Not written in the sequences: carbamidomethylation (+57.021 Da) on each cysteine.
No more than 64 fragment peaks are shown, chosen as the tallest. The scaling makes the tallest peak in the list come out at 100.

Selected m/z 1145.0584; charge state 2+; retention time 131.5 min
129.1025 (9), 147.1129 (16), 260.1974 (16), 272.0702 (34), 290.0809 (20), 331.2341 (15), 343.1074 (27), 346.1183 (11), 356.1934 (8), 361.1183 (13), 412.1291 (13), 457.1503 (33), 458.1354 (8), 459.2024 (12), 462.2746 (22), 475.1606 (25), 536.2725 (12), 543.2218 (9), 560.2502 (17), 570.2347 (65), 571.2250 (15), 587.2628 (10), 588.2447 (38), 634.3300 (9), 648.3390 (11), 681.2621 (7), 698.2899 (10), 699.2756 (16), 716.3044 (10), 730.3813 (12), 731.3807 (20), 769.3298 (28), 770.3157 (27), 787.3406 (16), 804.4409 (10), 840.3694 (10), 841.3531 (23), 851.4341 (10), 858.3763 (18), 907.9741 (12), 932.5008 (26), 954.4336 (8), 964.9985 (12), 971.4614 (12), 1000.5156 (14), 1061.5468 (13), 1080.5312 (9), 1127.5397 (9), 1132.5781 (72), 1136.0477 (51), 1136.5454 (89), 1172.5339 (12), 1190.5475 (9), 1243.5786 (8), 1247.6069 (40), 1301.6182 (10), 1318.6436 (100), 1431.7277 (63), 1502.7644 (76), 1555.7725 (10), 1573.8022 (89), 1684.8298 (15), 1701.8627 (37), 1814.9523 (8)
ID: Q[Deamidated]CANLQAAIADAEQRGEMALK (99%)
Molecular formula: C93H157N29O34S2; Calculated mass: 2288.0889 Da; Mass error: +5.8 ppm; Matched intensity: 90%; Measured neutral mass: 2288.102 Da; Stretches of unproven order: G16-E17
Peak annotations:
129.1025 9 y1-18
147.1129 16 y1
260.1974 16 y2
272.0702 34 b2-18
290.0809 20 b2
331.2341 15 y3
343.1074 27 b3-18
346.1183 11 CAN internal
356.1934 8 NLQ internal
361.1183 13 b3
412.1291 13 none
457.1503 33 b4-18
458.1354 8 b4-17
459.2024 12 CANL internal
462.2746 22 y4
475.1606 25 b4
536.2725 12 none
543.2218 9 none
560.2502 17 a5
570.2347 65 b5-18
571.2250 15 none
587.2628 10 none
588.2447 38 b5
634.3300 9 none
648.3390 11 y6
681.2621 7 none
698.2899 10 b6-18
699.2756 16 b6-17
716.3044 10 b6
730.3813 12 none
731.3807 20 none
769.3298 28 b7-18
770.3157 27 b7-17
787.3406 16 b7
804.4409 10 y7
840.3694 10 b8-18
841.3531 23 b8-17
851.4341 10 y16^2
858.3763 18 b8
907.9741 12 y17^2
932.5008 26 y8
954.4336 8 b9-17
964.9985 12 y18^2
971.4614 12 b9
1000.5156 14 y19^2
1061.5468 13 y9
1080.5312 9 y20^2
1127.5397 9 none
1132.5781 72 y10
1136.0477 51 prec-18^2
1136.5454 89 prec-17^2
1172.5339 12 none
1190.5475 9 none
1243.5786 8 none
1247.6069 40 y11
1301.6182 10 y12-17
1318.6436 100 y12
1431.7277 63 y13
1502.7644 76 y14
1555.7725 10 none
1573.8022 89 y15
1684.8298 15 y16-17
1701.8627 37 y16
1814.9523 8 y17

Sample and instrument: Origin (species): Homo sapiens. enzyme=trypsin. Fragmentation technique: HCD.